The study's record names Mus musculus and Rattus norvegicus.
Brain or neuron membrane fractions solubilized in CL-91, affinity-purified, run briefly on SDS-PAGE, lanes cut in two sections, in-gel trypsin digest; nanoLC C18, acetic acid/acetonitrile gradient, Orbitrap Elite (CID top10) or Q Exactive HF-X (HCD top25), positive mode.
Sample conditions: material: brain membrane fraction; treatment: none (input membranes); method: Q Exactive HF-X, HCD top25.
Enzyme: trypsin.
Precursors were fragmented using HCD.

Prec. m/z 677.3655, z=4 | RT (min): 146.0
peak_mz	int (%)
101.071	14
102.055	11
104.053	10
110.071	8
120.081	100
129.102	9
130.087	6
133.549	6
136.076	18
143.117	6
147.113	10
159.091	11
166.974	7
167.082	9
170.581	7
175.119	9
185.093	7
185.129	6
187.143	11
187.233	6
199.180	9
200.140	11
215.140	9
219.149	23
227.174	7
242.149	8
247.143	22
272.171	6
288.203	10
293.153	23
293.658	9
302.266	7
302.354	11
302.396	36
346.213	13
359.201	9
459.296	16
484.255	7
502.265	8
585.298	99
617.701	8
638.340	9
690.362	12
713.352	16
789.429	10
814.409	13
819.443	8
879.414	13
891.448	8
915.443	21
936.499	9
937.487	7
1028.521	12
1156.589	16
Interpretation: VFVLVC(cam)AFPSVFAIGALTTQPESPR
Match confidence: firm, 99%
PTMs: carbamidomethylation on C6 | Error: +2.9 ppm | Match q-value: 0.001
Matched peaks:
101.071: Imm-Q
102.055: Imm-E
120.081: Imm-F
167.082: PS-18 internal
175.119: y1
185.093: PS internal
185.129: AI internal
187.143: LT-28 internal
215.140: LT internal
219.149: a2
242.149: AIG internal
247.143: b2
272.171: y2
293.153: y5^2+
293.658: y5^2+ isotope
346.213: b3
359.201: y3
459.296: b4
502.265: PSVFA internal
585.298: y5
713.352: y6
789.429: b7
814.409: y7
915.443: y8
936.499: b8
937.487: b8 isotope
1028.521: y9
1156.589: y11